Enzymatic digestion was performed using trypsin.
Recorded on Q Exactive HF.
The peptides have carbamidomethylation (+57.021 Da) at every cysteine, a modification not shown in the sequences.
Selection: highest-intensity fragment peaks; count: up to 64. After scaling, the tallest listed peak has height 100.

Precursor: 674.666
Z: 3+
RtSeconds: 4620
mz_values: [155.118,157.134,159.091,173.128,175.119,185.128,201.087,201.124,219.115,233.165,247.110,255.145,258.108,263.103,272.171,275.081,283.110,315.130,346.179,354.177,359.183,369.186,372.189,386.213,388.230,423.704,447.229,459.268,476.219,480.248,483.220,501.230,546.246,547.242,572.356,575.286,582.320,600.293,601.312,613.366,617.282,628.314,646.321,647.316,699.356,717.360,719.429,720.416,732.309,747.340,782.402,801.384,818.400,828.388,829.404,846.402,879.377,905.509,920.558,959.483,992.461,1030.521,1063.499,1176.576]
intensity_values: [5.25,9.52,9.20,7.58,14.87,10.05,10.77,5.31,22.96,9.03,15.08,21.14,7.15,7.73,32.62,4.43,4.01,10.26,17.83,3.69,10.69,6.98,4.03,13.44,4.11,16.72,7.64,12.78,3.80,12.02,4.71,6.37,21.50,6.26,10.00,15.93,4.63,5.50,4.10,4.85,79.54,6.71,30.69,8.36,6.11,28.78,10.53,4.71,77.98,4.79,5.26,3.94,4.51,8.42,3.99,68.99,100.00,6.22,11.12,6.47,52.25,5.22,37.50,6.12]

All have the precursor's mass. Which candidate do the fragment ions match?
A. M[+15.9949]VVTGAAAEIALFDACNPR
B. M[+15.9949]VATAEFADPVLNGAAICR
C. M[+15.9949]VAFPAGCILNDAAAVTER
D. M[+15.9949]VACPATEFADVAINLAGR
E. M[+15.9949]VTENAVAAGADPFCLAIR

It's A: M[+15.9949]VVTGAAAEIALFDACNPR.

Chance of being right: 99%
Peak labels: 879.377 is y(7)+ | 617.282 is y(5)+ | 732.309 is y(6)+ | 846.402 is b(9)+ | 992.461 is y(8)+ | 1063.499 is y(9)+ | 272.171 is y(2)+ | 646.321 is b(7)+ | 717.360 is b(8)+ | 219.115 is a(2)+ | 546.246 is y(4)+ | 255.145 is y(2)-NH3+ | 346.179 is b(3)+ | 575.286 is b(6)+ | 247.110 is b(2)+ | 175.119 is y(1)+ | 386.213 is y(3)+ | 201.087 is int. AE | 185.128 is int. IA | 157.134 is int. IA-CO | 828.388 is b(9)-H2O+ | 263.103 is int. FD | 447.229 is b(4)+ | 173.128 is int. VT-CO | 369.186 is y(3)-NH3+ | 628.314 is b(7)-H2O+ | 959.483 is b(10)+ | 1176.576 is y(10)+ | 699.356 is b(8)-H2O+ | 201.124 is int. VT | 782.402 is b(9)-CH4SO+ | 1030.521 is b(11)+ | 582.320 is b(7)-CH4SO+ | 275.081 is int. CN